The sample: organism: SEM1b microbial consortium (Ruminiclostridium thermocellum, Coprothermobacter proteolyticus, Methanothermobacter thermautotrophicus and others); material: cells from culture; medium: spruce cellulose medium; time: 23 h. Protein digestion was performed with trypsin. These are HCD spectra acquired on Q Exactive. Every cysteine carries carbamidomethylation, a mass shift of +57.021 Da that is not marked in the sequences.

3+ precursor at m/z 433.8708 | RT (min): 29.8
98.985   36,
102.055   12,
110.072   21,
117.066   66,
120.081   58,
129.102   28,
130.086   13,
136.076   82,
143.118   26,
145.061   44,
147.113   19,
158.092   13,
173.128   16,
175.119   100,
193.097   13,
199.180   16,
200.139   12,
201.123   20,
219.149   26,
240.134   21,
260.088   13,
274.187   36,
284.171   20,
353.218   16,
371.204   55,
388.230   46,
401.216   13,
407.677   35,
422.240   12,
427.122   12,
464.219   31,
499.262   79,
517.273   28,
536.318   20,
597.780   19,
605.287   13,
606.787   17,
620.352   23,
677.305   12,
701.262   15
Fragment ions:
175.119 → y1 +R
274.187 → y2 +V
388.230 → y3 +N
701.262 → y5 +CE[Cation:Al]
407.677 → y6(2+) +L
464.219 → y7(2+) +L
606.787 → y10(2+) +GDI
145.061 → b2 +SG
260.088 → b3 +D
158.092 → y1-NH3
371.204 → y3-NH3
597.780 → y10-H2O(2+)
117.066 → a2
427.122 → LCE[Cation:Al] internal
Best candidate: SGDILLCENVR, carrying an aluminium ion in place of three protons (+23.958 Da) at an undetermined site
Certainty: 0.90
Alternative assignments: none
Protein: Phosphoglycerate kinase (pgk, B5Y8I0); Residues: 109-119; Protein's organism: Coprothermobacter proteolyticus; Observed mass: 1298.591 Da